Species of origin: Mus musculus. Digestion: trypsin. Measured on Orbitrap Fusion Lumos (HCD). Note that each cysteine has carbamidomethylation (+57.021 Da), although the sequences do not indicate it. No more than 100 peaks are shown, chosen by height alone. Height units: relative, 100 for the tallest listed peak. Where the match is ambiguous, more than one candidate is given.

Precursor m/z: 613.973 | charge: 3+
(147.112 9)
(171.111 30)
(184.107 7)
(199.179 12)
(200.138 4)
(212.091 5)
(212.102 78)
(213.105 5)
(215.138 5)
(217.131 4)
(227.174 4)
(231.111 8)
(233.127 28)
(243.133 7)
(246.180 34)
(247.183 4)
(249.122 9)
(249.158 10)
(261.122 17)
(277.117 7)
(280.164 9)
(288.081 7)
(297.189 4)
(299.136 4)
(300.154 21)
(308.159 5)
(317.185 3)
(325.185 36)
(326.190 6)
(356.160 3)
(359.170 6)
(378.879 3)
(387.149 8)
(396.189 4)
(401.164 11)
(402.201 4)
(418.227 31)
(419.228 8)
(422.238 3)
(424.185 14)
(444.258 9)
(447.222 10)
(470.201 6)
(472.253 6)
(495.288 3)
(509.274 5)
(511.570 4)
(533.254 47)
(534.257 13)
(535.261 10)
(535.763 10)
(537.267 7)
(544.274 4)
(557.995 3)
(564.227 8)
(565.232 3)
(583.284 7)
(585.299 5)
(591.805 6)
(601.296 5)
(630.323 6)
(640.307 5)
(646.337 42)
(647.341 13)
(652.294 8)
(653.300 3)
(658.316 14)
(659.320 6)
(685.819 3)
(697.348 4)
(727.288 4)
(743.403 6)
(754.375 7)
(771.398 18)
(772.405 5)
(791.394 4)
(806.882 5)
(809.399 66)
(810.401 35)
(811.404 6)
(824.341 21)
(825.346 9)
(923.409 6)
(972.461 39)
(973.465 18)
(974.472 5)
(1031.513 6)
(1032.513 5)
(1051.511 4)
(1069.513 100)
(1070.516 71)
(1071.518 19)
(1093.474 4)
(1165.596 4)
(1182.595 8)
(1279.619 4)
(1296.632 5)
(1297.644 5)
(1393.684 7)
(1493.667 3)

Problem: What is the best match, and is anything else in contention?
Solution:
* GLEFPNLPYYIDGDVK (99%)

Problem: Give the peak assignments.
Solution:
- y1, 147.112
- b2, 171.111
- int(PN-CO), 184.107
- int(PN), 212.102
- int(PN) isotope, 213.105
- int(LE-CO), 215.138
- int(PY-CO), 233.127
- int(LE), 243.133
- y2, 246.180
- y2 isotope, 247.183
- int(EF-CO), 249.122
- int(PY), 261.122
- int(EF), 277.117
- int(DGD), 288.081
- b3, 300.154
- int(PNL), 325.185
- int(PNL) isotope, 326.190
- int(FPN), 359.170
- int(DGDV), 387.149
- int(IDGD), 401.164
- y4, 418.227
- a4, 419.228
- int(PNLP), 422.238
- int(PYY), 424.185
- b4, 447.222
- int(FPNL), 472.253
- y5, 533.254
- y5 isotope, 534.257
- int(LPYY), 537.267
- b5, 544.274
- y10-NH3^2, 583.284
- int(PNLPY), 585.299
- y10^2, 591.805
- a6, 630.323
- b6-H2O, 640.307
- y6, 646.337
- y6 isotope, 647.341
- int(PYYID), 652.294
- int(PYYID) isotope, 653.300
- b6, 658.316
- b6 isotope, 659.320
- y12^2, 697.348
- a7, 743.403
- b7-NH3, 754.375
- b7, 771.398
- b7 isotope, 772.405
- y7-H2O, 791.394
- y7, 809.399
- y7 isotope, 810.401
- y7 2nd isotope, 811.404
- y8, 972.461
- y8 isotope, 973.465
- y8 2nd isotope, 974.472
- b9, 1031.513
- b9 isotope, 1032.513
- y9-H2O, 1051.511
- y9, 1069.513
- y9 isotope, 1070.516
- y9 2nd isotope, 1071.518
- y10, 1182.595
- y11-NH3, 1279.619
- y11, 1296.632
- y11 isotope, 1297.644
- y12, 1393.684

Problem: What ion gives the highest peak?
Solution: m/z 1069.513 is assigned as y9, that is, the last 9 residues (PYYIDGDVK), charge 1+.

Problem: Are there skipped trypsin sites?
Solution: Count: 0.

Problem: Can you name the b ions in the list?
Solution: b2, b3, b4, b5, b6, b7 and b9.